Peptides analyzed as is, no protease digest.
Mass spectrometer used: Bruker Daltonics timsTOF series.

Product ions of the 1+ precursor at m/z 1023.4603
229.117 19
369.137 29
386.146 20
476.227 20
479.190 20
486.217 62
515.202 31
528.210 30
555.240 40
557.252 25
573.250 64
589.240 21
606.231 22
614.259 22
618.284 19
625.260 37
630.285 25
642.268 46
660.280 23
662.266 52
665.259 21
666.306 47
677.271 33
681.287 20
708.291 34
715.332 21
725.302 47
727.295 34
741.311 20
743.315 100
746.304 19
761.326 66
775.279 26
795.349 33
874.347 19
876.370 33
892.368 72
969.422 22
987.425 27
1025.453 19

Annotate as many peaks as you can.
743.315 [b(7)-H2O], 892.368 [b(8)], 761.326 [b(7)], 573.250 [b(5)], 486.217 [b(4)], 666.306 [y(6)], 642.268 [b(6)-H2O], 555.240 [b(5)-H2O], 795.349 [y(7)], 660.280 [b(6)], 229.117 [b(2)]

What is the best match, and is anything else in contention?
VEEQSSTML
Estimated probability: 0.99

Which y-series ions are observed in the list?
y6 and y7.

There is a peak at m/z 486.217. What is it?
The peak at m/z 486.217 belongs to b(4), i.e. the first 4 residues (VEEQ), charge 1+.

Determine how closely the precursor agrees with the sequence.
The m/z calculates to 1023.4663, so the error is -5.9 ppm.

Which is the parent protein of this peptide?
Pyridine nucleotide-disulfide oxidoreductase domain-containing protein 1 (PYROXD1, Q8WU10), residues 65 to 73.